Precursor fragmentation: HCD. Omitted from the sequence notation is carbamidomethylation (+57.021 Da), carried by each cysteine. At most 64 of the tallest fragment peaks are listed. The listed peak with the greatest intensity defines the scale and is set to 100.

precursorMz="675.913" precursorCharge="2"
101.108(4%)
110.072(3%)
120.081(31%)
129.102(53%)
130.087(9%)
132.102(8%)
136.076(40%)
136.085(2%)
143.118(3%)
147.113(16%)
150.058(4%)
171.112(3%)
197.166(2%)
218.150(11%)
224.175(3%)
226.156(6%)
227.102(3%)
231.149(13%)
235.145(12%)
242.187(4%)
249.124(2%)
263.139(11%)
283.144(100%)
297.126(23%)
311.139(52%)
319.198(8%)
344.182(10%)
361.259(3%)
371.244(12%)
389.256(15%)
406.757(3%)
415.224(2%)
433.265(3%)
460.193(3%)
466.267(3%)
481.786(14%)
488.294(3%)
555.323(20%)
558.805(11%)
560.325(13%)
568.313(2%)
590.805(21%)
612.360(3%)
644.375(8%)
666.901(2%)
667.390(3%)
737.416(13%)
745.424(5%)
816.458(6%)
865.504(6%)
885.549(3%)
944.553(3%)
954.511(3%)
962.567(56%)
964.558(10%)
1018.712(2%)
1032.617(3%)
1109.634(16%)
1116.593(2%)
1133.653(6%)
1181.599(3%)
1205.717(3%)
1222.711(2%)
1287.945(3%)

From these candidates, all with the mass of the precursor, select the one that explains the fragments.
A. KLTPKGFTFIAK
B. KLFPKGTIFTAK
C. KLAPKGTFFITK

(B)

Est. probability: 99%
What each peak is: 101.108 [a1], 120.081 [imm F], 129.102 [y1-H2O], 130.087 [y1-NH3], 147.113 [y1], 218.150 [y2], 224.175 [b2-H2O], 242.187 [b2], 319.198 [y3], 361.259 [a3], 371.244 [b3-H2O], 389.256 [b3], 433.265 [y8^2], 466.267 [y4], 481.786 [y9^2], 555.323 [y10^2], 644.375 [internal PKGTIF], 666.901 [parent-H2O^2], 667.390 [parent-NH3^2], 737.416 [y7], 865.504 [y8], 885.549 [b8], 944.553 [y9-H2O], 962.567 [y9], 1032.617 [b9], 1109.634 [y10], 1133.653 [b10], 1222.711 [y11]